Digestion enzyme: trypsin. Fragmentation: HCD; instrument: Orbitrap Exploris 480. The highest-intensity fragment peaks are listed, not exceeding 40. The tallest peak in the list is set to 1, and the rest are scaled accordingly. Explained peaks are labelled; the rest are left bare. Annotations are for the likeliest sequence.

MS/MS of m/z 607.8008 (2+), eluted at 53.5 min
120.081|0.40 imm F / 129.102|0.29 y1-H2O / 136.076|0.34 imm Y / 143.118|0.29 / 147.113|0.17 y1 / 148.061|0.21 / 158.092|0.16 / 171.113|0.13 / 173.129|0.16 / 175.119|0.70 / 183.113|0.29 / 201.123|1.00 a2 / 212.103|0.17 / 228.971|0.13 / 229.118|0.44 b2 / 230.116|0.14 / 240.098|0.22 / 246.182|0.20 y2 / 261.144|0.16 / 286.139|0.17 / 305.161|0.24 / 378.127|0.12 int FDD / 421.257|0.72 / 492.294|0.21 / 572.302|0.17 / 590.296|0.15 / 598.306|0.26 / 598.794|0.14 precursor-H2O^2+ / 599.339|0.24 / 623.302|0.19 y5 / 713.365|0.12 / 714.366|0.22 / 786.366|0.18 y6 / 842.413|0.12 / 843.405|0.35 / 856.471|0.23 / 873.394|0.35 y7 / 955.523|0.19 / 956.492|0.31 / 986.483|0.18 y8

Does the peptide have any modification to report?
No, nothing to report.

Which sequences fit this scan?
EVLSYFDDVK
Certainty: 0.99

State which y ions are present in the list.
y1, y2, y5, y6, y7 and y8.

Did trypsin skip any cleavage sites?
No, none.